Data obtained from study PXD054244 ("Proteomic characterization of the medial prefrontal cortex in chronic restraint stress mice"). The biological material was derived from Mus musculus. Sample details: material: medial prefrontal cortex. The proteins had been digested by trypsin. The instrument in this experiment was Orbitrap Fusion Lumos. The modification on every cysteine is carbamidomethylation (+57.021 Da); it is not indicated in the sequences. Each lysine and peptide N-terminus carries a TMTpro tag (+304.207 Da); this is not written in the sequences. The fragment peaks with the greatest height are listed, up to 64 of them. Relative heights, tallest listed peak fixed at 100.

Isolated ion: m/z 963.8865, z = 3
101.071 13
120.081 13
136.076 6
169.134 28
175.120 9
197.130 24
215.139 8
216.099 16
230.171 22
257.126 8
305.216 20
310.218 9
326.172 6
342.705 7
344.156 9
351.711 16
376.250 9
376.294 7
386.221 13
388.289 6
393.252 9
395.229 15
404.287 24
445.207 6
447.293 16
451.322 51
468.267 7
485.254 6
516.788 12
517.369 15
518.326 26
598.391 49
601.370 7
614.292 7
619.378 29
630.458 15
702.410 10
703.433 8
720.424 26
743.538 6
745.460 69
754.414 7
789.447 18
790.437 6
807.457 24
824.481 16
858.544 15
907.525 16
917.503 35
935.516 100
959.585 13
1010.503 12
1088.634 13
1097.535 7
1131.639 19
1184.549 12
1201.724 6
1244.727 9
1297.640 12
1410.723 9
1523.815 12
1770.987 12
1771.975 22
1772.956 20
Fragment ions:
- 451.322: y1
- 598.391: y2
- 745.460: y3
- 858.544: y4
- 959.585: y5
- 1088.634: y6
- 1201.724: y7
- 601.370: y7²⁺
- 376.250: b1
- 447.293: b2
- 518.326: b3
- 619.378: b4
- 720.424: b5
- 807.457: b6
- 935.516: b7
- 1131.639: b9
- 1244.727: b10
- 702.410: b5-H2O
- 789.447: b6-H2O
- 917.503: b7-H2O
- 907.525: a7
- 169.134: internal PV-CO
- 197.130: internal PV
- 215.139: internal LT
- 216.099: internal SQ
- 257.126: internal QQ
- 344.156: internal SQQ
- 445.207: internal TSQQ
- 101.071: Q immonium
- 120.081: F immonium
- 305.216: whole tag
Putative peptide: AAATTSQPVLTSQQIETIFFK (99%)
Modified residues: only the fixed ones | Theoretical neutral mass: 2888.6145 Da | Intensity explained: 65% | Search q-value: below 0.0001 | From protein: Breakpoint cluster region protein (Bcr, Q6PAJ1) | Residues: 528-548 | Taxon: Mus musculus | Precursor neutral mass: 2888.638 Da | Stretches of unproven order: P8-V9, T11-Q14